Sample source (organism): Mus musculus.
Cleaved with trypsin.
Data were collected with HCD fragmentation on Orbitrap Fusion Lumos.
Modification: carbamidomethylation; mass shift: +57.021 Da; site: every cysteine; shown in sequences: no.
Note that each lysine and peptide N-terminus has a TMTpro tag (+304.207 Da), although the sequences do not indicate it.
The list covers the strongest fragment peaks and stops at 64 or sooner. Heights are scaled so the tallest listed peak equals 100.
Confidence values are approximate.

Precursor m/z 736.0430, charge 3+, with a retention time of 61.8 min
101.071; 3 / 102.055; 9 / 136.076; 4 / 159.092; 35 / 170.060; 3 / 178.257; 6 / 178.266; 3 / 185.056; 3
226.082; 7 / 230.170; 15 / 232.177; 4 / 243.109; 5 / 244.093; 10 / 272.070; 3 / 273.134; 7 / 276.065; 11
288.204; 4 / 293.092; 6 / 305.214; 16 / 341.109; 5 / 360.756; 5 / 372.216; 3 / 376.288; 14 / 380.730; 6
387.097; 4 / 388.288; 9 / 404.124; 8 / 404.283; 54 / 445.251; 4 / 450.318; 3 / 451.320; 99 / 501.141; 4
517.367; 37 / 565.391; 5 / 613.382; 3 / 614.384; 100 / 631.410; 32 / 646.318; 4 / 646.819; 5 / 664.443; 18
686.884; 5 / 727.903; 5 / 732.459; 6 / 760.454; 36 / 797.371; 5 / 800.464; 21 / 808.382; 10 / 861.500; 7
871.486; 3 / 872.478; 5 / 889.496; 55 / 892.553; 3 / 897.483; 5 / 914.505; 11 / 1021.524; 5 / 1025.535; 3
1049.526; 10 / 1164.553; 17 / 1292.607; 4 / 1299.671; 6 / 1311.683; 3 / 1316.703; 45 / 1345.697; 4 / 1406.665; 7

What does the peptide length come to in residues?
Peptide length = 12 residues.

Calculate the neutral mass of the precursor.
2205.107 Da [(m/z − 1.00728) × 3].

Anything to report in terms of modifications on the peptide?
No, none to report.

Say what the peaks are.
ion	m/z
y1	451.320
y2	614.384
y3	800.464
y4	914.505
b1	404.283
b2	517.367
b3	631.410
b4	760.454
b5	889.496
b6	1049.526
b7	1164.553
b8	1292.607
b9	1406.665
y4-NH3	897.483
y5-NH3	1025.535
b5-H2O	871.486
a1	376.288
a4	732.459
a5	861.500
int(NE-H2O)	226.082
int(QN)	243.109
int(NE)	244.093
int(CD)	276.065
int(CDQ)	404.124
immonium Q	101.071
immonium E	102.055
immonium Y	136.076
immonium W	159.092
intact tag	305.214

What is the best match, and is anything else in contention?
VLNEECDQNWYK - 0.99

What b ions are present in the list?
b1, b2, b3, b4, b5, b6, b7, b8 and b9.